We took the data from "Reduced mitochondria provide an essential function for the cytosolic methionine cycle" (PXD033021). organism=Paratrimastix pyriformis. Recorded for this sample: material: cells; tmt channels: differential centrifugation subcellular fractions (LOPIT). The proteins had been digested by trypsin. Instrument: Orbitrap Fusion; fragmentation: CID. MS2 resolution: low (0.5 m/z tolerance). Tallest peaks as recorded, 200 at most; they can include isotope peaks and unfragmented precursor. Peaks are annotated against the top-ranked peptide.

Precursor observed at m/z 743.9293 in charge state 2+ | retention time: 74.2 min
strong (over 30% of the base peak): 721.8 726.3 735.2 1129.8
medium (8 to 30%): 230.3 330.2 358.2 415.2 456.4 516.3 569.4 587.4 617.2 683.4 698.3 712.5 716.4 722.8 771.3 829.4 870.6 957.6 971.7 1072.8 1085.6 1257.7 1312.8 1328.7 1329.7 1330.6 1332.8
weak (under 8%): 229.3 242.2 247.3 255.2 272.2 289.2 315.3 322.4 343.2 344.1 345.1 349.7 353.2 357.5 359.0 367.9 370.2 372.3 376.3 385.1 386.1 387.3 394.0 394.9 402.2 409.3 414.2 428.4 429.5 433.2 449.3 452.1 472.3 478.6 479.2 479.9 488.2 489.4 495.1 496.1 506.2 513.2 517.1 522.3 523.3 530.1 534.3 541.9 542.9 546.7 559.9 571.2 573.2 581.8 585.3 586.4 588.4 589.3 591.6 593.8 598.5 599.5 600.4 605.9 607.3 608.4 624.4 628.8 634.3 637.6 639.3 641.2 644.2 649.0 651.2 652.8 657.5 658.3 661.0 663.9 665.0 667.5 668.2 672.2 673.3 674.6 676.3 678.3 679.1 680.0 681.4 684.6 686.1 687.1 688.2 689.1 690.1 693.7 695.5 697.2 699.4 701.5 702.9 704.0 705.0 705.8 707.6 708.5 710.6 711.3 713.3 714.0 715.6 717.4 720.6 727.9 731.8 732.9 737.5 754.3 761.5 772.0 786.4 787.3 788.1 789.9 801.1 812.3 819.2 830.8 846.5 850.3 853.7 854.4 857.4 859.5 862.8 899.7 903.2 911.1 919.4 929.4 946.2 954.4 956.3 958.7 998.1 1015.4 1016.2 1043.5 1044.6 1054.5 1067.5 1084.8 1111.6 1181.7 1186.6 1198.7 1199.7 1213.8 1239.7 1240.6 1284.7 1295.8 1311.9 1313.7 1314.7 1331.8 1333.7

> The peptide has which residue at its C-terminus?
R, arginine.

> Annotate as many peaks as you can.
mz,ion
402.2,y3
658.3,y5
771.3,y6
870.6,y7
971.7,y8
1072.8,y9
1129.8,y10
358.2,b1
415.2,b2
516.3,b3
617.2,b4
716.4,b5
829.4,b6
957.6,b7
1085.6,b8
1198.7,b9
1312.8,b10
272.2,y2-NH3
698.3,b5-H2O
330.2,a1
589.3,a4
735.2,parent-H2O++
517.1,b3 iso1
717.4,b5 iso1
958.7,b7 iso1
1199.7,b9 iso1
1313.7,b10 iso1

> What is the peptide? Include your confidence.
[TMT6plex]-QGTTVLQQLNR (prob. 0.99)